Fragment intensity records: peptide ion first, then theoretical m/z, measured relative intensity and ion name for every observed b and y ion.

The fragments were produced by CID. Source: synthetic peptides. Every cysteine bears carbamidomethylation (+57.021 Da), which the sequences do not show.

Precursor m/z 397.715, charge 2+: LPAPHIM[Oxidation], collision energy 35
166.0532	3	y1
211.1441	7	b2
279.1373	4	y2
282.1812	6	b3
292.6467	5	y5++
341.1731	100	y6++
379.2340	6	b4
416.1962	2	y3
513.2490	8	y4
516.2929	5	b5
584.2861	22	y5
629.3770	5	b6
681.3389	22	y6

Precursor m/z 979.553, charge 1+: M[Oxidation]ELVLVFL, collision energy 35
390.1693	12	b3
489.2378	19	b4
491.3228	1	y4
590.3912	1	y5
602.3218	46	b5
701.3902	100	b6
848.4586	78	b7

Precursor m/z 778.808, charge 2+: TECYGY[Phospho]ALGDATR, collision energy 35
231.0975	1	b2
276.1666	8	y2
316.6718	4	y6++
347.2037	14	y3
391.1282	12	b3
462.2307	15	y4
473.7051	3	y8++
502.2159	9	y9++
519.2521	47	y5
554.1915	8	b4
583.7476	3	y10++
611.2130	9	b5
632.3362	35	y6
663.7629	100	y11++
703.3734	43	y7
728.2842	15	y12++
854.2427	15	b6
925.2798	21	b7
946.4030	16	y8
1003.4244	53	y9
1038.3638	23	b8
1095.3853	11	b9
1166.4878	41	y10
1210.4122	9	b10
1281.4493	5	b11
1326.5184	10	y11
1382.4971	6	b12

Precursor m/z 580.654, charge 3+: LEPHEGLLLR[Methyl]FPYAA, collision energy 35
243.1339	43	b2
324.1554	1	y3
332.1585	1	b6++
369.7003	2	y6++
388.7005	4	b7++
421.2082	7	y4
426.2423	1	y7++
445.2425	11	b8++
482.7844	7	y8++
501.7846	7	b9++
539.3264	1	y9++
568.2766	10	y5
660.3771	13	b11++
708.9036	6	b12++
738.3933	3	y6
749.4142	33	y13++
776.3937	4	b7
790.4352	96	b13++
825.9537	100	b14++
851.4774	2	y7
889.4778	3	b8

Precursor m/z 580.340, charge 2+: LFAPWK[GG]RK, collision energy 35
261.1598	25	b2
303.2139	3	y2
332.1969	9	b3
366.2192	4	y4++
414.7456	94	y5++
429.2496	2	b4
450.2641	100	y6++
507.2876	5	b7++
523.7983	35	y7++
545.3518	14	y3
615.3289	1	b5
731.4311	6	y4
828.4839	51	y5
857.4669	3	b6
899.5210	19	y6
1013.5679	3	b7
1046.5894	1	y7

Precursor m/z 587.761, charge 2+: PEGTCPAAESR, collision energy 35
175.1190	2	y1
227.1026	20	b2
262.1510	28	y2
284.1241	9	b3
315.6639	1	y6++
385.1718	11	b4
391.1936	13	y3
395.6793	4	y7++
462.2307	8	y4
474.7138	1	y9++
533.2678	11	y5
539.2351	9	y10++
545.2025	27	b5
630.3206	100	y6
642.2552	2	b6
713.2923	5	b7
784.3294	5	b8
790.3512	41	y7
891.3989	10	y8
913.3720	16	b9
948.4203	73	y9
1000.4041	1	b10
1077.4629	10	y10

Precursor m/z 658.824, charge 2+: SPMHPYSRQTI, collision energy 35
384.2060	4	y6++
432.7323	7	y7++
453.1915	27	b4
478.7240	1	b8++
501.2618	39	y8++
517.3093	3	y4
542.7533	8	b9++
550.2442	2	b5
566.7820	15	y9++
593.2771	23	b10++
604.3413	3	y5
615.3084	6	y10++
713.3076	2	b6
767.4046	7	y6
800.3396	1	b7
864.4574	100	y7
956.4407	2	b8
1001.5163	13	y8
1132.5568	2	y9

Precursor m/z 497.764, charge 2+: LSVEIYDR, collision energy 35
175.1190	10	y1
201.1234	29	b2
283.6503	7	y4++
290.1459	15	y2
300.1918	5	b3
348.1716	3	y5++
397.7058	61	y6++
429.2344	46	b4
441.2218	15	y7++
453.2092	94	y3
542.3184	26	b5
566.2933	80	y4
695.3359	100	y5
705.3818	4	b6
794.4043	90	y6
820.4087	7	b7
881.4363	24	y7